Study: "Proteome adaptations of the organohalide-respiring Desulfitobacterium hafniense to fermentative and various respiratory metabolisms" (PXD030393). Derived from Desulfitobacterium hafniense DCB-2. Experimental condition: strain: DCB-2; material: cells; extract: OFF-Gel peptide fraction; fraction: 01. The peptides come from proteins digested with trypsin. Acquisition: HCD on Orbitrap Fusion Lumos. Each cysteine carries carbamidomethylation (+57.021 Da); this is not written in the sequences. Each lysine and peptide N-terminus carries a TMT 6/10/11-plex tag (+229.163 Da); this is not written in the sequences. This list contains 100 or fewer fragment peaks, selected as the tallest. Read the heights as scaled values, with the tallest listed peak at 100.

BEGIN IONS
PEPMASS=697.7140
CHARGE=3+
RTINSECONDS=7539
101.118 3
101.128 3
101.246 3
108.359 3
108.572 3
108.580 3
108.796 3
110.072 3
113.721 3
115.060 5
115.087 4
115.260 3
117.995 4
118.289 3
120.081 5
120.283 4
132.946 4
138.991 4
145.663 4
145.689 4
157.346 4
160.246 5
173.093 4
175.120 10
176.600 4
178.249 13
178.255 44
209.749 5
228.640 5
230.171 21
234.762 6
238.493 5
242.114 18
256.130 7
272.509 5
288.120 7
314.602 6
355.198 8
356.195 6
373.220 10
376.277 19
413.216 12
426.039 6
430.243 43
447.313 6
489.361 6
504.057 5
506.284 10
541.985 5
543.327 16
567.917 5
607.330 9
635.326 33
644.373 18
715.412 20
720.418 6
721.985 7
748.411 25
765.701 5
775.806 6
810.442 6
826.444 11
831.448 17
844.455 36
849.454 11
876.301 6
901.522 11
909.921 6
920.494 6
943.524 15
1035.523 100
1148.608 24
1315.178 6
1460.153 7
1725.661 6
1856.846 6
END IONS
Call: FEELTADLVEATLGPTR [high, 99%]
Chemical formula: C90[13C]4H152N21[15N]O31; Calculated monoisotopic mass: 2090.1098 Da; Mass error: +4.9 ppm; Cleavages seen: 14 of 16; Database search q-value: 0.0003; Protein: Chaperone protein DnaK (dnaK, B8FUN4); Neutral mass: 2090.120 Da
Explained peaks: 120.08 is imm. F, 173.09 is internal-TA, 175.12 is y1, 230.17 is whole tag, 256.13 is internal-GPT, 288.12 is internal-TAD, 356.20 is y3-17, 373.22 is y3, 413.22 is y4-17, 430.24 is y4, 506.28 is b2, 543.33 is y5, 607.33 is a3, 635.33 is b3, 644.37 is y6, 715.41 is y7, 720.42 is a4, 748.41 is b4, 826.44 is y8-18, 831.45 is b5-18, 844.46 is y8, 849.45 is b5, 920.49 is b6, 943.52 is y9, 1035.52 is b7, 1148.61 is b8